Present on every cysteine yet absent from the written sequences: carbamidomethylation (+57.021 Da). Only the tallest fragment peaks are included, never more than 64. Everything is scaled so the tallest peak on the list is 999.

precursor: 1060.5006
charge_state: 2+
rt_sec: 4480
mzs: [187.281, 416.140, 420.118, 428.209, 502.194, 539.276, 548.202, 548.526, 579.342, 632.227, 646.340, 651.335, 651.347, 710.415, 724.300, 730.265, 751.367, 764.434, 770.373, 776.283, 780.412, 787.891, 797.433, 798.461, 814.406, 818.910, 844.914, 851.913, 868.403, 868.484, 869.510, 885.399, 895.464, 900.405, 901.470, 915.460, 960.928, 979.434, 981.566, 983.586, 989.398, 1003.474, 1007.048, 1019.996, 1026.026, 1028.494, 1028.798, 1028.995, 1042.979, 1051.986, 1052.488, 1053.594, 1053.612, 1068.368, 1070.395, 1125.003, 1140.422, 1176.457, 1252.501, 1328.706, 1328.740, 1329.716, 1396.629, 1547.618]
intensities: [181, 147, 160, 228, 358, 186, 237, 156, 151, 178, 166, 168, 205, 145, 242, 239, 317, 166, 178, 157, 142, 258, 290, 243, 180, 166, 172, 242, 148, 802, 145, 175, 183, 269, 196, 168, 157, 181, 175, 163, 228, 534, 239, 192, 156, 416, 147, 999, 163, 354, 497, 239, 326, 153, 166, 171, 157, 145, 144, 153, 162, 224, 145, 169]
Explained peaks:
- 548.202: b5
- 710.415: y6
- 780.412: y7-NH3
- 797.433: y7
- 868.484: y8
- 981.566: y9
- 1028.494: prec-CH4SO++
- 1028.995: prec-CH4SO++ isotope
- 1051.986: prec-NH3++
- 1052.488: prec-NH3++ isotope
- 1068.368: b9
- 1252.501: b11
- 1328.706: y12
- 1329.716: y12 isotope
- 1547.618: b14
Assignment: DGM(ox)LDDEEFALASHLIEAK - fairly confident
Calculated monoisotopic mass: 2118.9780 Da; Bond coverage: 8 of 18; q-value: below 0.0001; Protein's organism: Homo sapiens; Observed mass: 2118.987 Da; Order not fixed by the main ion series: D1-D5, D6-E7, E8-F9, L15-K19

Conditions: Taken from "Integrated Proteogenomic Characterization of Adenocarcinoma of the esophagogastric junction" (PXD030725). The sample was taken from Homo sapiens. Experimental condition: material: esophagogastric junction tissue. Digestion enzyme: trypsin. Tandem mass spectra were obtained on autoflex.